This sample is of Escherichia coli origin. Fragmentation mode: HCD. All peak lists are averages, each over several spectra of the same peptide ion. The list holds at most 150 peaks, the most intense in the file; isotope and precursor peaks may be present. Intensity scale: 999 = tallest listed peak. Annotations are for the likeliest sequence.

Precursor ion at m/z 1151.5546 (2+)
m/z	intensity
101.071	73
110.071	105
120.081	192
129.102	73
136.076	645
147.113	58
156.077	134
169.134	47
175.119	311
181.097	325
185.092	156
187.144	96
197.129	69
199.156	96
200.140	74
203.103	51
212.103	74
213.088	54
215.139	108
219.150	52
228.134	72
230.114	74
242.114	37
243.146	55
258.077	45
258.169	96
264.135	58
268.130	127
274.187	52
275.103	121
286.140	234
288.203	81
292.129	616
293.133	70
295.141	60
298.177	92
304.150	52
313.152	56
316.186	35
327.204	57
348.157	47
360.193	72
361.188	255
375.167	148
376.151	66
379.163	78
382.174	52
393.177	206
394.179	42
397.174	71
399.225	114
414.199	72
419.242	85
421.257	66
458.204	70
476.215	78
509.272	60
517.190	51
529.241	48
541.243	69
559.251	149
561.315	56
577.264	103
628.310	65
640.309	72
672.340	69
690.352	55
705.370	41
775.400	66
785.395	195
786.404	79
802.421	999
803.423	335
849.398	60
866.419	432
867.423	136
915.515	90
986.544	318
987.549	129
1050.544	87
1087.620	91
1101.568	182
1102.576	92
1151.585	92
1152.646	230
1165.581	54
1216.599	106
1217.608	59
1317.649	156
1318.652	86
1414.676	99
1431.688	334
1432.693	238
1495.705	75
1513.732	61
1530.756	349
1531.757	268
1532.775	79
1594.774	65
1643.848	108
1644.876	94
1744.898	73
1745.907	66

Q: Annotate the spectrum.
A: 175.119 -> y1 +R | 274.187 -> y2 +V | 421.257 -> y3 +F | 866.419 -> y8 | 1050.544 -> y10 +AI | 1165.581 -> y11 +D | 292.129 -> b2 +YQ | 393.177 -> b3 +T | 561.315 -> y5-CH4SO | 705.370 -> y7-CH4SO | 802.421 -> y8-CH4SO | 849.398 -> y8-NH3 | 915.515 -> y9-CH4SO | 986.544 -> y10-CH4SO | 1101.568 -> y11-CH4SO | 1216.599 -> y12-CH4SO | 1317.649 -> y13-CH4SO | 1431.688 -> y14-CH4SO | 1530.756 -> y15-CH4SO | 1643.848 -> y16-CH4SO | 1744.898 -> y17-CH4SO | 275.103 -> b2-NH3 | 375.167 -> b3-H2O | 376.151 -> b3-NH3 | 476.215 -> b4-H2O | 577.264 -> b5-H2O | 690.352 -> b6-H2O | 264.135 -> a2 | 242.114 -> internal-PGS | 286.140 -> internal-TTT-H2O | 298.177 -> internal-TTI-H2O | 304.150 -> internal-TTT | 316.186 -> internal-TTI | 327.204 -> internal-IVN | 394.179 -> internal-M(ox)FV | 101.071 -> imm(Q) | 120.081 -> imm(F) | 136.076 -> imm(Y) | 293.133 -> b2 iso1 | 803.423 -> y8-CH4SO iso1 | 867.423 -> y8 iso1 | 987.549 -> y10-CH4SO iso1 | 1102.576 -> y11-CH4SO iso1 | 1217.608 -> y12-CH4SO iso1 | 1318.652 -> y13-CH4SO iso1 | 1432.693 -> y14-CH4SO iso1 | 1531.757 -> y15-CH4SO iso1 | 1532.775 -> y15-CH4SO iso2 | 1644.876 -> y16-CH4SO iso1 | 1745.907 -> y17-CH4SO iso1

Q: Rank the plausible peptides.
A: YQTTTIVNTDDAIPGSGM(ox)FVR (prob. 99%)

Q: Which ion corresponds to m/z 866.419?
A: You are looking at y8 at m/z 866.419, which corresponds to the last 8 residues (PGSGMFVR), charge 1+.

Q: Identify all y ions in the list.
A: y1, y2, y3, y8, y10 and y11.